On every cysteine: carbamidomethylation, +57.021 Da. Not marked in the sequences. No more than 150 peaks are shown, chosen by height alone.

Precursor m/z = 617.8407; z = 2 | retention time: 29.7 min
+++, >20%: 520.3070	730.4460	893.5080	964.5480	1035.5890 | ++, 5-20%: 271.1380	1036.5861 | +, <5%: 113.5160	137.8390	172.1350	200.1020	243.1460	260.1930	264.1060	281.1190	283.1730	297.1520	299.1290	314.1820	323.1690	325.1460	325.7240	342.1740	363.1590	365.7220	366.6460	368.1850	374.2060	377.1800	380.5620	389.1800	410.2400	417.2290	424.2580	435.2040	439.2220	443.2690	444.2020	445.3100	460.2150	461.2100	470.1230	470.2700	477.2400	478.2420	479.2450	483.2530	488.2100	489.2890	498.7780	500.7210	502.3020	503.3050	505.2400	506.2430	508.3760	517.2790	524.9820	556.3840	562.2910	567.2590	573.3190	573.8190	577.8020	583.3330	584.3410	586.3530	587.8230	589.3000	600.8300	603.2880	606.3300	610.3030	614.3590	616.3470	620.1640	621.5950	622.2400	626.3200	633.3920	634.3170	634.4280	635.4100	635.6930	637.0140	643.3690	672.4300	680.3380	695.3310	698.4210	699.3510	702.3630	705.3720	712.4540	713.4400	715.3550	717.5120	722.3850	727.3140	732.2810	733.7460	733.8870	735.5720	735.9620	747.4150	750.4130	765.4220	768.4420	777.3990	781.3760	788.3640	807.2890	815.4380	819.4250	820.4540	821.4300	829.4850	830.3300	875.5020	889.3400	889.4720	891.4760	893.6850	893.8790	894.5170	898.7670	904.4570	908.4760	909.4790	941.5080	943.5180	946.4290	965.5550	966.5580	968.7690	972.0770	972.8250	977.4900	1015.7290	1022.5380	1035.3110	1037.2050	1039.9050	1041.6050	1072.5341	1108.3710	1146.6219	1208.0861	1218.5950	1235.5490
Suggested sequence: AQAAYPLPYLK
Conf.: near certain
PTMs: none | Monoisotopic mass: 1233.6758 Da | Precursor error: -7.2 ppm | Share of listed intensity explained: 73% | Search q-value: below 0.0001 | Protein: Glycine cleavage system P protein (PDIGIT_LOCUS13125, A0A9W4UR72) | Organism: Periconia digitata | Measured neutral mass: 1233.667 Da | Stretches of unproven order: A1-Q2, P8-Y9, L10-K11
Peak labels: 730.4460 = y6; 1035.5890 = y9; 893.5080 = y7; 520.3070 = y4; 964.5480 = y8; 271.1380 = b3; 1036.5861 = y9 iso1; 894.5170 = y7 iso1; 633.3920 = y5; 477.2400 = a5; 505.2400 = b5; 342.1740 = b4; 584.3410 = PLPYL internal; 488.2100 = b5-NH3; 965.5550 = y8 iso1; 966.5580 = y8 iso2; 1146.6219 = y10-NH3; 506.2430 = b5 iso1; 200.1020 = b2; 478.2420 = a5 iso1; 502.3020 = y4-H2O; 365.7220 = y6 2+; 479.2450 = a5 iso2; 503.3050 = y4-H2O iso1; 314.1820 = a4; 260.1930 = y2; 325.1460 = b4-NH3; 374.2060 = YPL internal; 243.1460 = a3

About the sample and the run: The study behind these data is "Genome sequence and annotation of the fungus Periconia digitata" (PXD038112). The sample was obtained from Periconia digitata. Cleavage enzyme: trypsin. The mass spectrometer was timsTOF Pro.